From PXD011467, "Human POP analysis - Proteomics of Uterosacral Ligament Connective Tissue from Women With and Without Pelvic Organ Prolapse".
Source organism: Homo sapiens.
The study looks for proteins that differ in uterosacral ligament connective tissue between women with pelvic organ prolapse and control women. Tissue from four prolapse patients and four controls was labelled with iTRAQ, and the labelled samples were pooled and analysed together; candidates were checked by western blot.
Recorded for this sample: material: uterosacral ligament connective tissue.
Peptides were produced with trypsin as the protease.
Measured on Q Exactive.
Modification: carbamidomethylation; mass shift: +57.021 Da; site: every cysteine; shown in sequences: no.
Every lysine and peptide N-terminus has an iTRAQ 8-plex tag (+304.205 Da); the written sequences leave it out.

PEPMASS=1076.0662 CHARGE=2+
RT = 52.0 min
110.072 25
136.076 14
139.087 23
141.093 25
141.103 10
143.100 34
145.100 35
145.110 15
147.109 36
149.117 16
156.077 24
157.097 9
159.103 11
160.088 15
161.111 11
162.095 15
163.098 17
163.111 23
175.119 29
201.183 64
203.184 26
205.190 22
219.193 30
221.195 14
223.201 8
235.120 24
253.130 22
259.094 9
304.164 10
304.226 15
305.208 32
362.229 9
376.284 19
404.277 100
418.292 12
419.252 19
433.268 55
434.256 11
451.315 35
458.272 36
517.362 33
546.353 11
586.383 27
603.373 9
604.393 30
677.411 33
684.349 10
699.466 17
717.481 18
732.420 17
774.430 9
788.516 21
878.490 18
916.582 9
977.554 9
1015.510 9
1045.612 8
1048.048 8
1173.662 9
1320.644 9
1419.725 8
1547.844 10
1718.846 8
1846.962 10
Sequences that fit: {"QLGEVASFGGSNIEPSVR": "90%"}
Modified residues: only the fixed ones
Molecular formula: C86[13C]7H151N26[15N]O31
Calculated mass: 2150.1275 Da
Error: -4.5 ppm
Intensity explained: 14%
Protein match: Dystrophin (DMD, P11532)
Protein positions: 3247-3264
Species: Homo sapiens
Matched peaks: 175.119 [y(1)] | 433.268 [b(1)] | 458.272 [y(4)] | 546.353 [b(2)] | 603.373 [b(3)] | 732.420 [b(4)] | 1015.510 [y(10)] | 1320.644 [y(13)] | 1419.725 [y(14)] | 1718.846 [y(17)]